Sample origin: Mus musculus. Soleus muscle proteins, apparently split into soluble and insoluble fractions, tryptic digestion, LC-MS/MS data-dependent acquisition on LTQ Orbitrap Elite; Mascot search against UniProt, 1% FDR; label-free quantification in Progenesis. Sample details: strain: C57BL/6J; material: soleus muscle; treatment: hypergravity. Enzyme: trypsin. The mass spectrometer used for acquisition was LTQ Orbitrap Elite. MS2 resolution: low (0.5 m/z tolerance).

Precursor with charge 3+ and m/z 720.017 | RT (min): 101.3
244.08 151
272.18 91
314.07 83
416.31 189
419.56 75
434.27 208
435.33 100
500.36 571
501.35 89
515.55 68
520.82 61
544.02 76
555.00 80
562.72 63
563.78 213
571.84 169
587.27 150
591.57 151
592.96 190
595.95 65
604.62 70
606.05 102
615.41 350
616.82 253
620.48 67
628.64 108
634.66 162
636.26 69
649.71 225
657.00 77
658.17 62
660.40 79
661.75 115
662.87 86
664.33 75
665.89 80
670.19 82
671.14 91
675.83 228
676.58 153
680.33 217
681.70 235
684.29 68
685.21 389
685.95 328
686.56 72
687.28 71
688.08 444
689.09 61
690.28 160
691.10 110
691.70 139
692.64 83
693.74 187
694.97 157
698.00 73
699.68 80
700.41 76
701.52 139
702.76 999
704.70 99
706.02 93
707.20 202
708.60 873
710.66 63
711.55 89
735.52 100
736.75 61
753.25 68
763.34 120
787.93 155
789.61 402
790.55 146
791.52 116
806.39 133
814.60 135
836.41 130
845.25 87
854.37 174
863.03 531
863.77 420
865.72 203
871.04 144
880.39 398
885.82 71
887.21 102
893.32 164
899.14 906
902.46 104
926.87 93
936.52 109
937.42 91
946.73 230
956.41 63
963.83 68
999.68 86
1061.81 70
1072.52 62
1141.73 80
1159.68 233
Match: TFGGAPGFS(+79.97)LGSPLSSPVFPR, probability 0.95
Theoretical neutral mass: 2157.0296 Da | Matched intensity: 29% | Backbone bonds with an ion: 11 of 20 | Protein match: Desmin (Des, P31001) | Order taken from the database: T1-A5, G7-F8, L10-G11, P13-L14, P17-V18, P20-R21
Explained peaks:
* 272.18 = y(2)+
* 416.31 = b(5)-H2O+
* 419.56 = y(3)+
* 434.27 = b(5)+
* 500.36 = y(4)-H2O+ or y(9)++
* 544.02 = y(10)++
* 615.41 = y(5)+
* 680.33 = b(15)-H3PO4++
* 685.21 = b(14)++
* 702.76 = y(6)+
* 735.52 = b(8)+
* 789.61 = y(7)+
* 790.55 = y(7)+ isotope
* 814.60 = y(15)++
* 863.03 = y(16)++
* 902.46 = b(9)+
* 999.68 = y(9)+
* 1072.52 = b(11)+
* 1159.68 = b(12)+